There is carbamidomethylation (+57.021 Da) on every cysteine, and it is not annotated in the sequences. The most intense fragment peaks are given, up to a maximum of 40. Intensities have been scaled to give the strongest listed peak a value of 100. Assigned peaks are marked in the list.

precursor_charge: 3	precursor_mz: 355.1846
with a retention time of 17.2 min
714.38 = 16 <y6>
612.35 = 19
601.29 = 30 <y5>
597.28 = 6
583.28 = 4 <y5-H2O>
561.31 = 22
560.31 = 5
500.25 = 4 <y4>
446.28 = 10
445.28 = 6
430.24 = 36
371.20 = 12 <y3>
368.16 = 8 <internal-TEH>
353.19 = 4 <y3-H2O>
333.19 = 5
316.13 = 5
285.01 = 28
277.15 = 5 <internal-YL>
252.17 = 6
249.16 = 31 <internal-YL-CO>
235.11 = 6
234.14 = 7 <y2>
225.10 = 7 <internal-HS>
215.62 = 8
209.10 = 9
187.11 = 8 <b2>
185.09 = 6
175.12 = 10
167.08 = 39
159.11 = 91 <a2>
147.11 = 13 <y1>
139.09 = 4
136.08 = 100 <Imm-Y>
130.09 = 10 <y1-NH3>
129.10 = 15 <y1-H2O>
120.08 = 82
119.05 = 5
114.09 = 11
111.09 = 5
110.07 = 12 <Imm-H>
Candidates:
1. SVYLTEHSK (0.99)
Mods: none
Molecular formula: C47H74N12O16
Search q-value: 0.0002
Observed mass: 1062.532 Da
Residues the ladder does not order: S1-V2

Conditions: The sample: organism: Arabidopsis thaliana; strain: Col-0; material: purified chloroplasts from rosette leaves; time: about 9 weeks after sowing; medium: potting mix, short day (10 h light); extract: PreOmics iST lysis, S-trap tryptic digest. Digested with trypsin. The instrument was Q Exactive HF, and the fragmentation method was HCD.